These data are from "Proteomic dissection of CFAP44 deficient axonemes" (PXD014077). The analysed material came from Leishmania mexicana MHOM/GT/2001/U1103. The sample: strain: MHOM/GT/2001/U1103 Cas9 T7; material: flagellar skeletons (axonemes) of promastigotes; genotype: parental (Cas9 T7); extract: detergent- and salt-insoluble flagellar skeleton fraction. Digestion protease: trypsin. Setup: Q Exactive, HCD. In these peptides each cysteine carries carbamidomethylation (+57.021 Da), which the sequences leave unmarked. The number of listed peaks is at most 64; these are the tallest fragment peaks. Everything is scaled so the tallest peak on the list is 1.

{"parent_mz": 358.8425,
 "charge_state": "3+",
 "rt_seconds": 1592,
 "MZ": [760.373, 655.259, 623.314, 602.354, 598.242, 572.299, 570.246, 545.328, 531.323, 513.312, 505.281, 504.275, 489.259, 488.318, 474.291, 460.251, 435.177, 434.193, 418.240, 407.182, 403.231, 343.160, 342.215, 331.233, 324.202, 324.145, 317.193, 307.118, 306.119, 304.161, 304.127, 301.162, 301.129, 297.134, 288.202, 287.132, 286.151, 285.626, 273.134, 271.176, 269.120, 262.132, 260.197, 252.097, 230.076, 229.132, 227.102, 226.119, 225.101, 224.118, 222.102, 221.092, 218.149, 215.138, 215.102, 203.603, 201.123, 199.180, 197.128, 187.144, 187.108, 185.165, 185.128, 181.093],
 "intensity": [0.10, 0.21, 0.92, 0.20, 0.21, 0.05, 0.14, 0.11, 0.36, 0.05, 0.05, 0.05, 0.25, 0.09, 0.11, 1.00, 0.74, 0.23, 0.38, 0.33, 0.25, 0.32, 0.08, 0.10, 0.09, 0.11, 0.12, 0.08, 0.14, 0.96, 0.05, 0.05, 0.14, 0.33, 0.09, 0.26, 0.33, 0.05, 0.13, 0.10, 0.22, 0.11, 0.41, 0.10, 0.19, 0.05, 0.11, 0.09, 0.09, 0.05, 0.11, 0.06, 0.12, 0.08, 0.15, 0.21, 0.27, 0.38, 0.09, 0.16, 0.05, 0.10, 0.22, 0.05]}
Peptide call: QWHYGVER
Estimated confidence: confident, 99%
Other possibilities: n/a
Theoretical neutral mass: 1073.5043 Da | Explained intensity: 47% | Bonds covered: 5 of 7 | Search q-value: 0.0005 | Protein match: Uncharacterized protein (LMXM_31_1910, E9B2W9) | Position in protein: 125-132 | Taxon: Leishmania mexicana | Neutral mass: 1073.506 Da | Order taken from the database: Q1-W2, E7-R8
Ion assignments: internal YG 221.092, internal HY-CO 273.134, y2-H2O 286.151, y2-NH3 287.132, b2-H2O 297.134, internal HY 301.129, y2 304.161, internal WH 324.145, y3 403.231, b3-H2O 434.193, b3-NH3 435.177, y4 460.251, b4-NH3 598.242, y5 623.314, b5-NH3 655.259, y6 760.373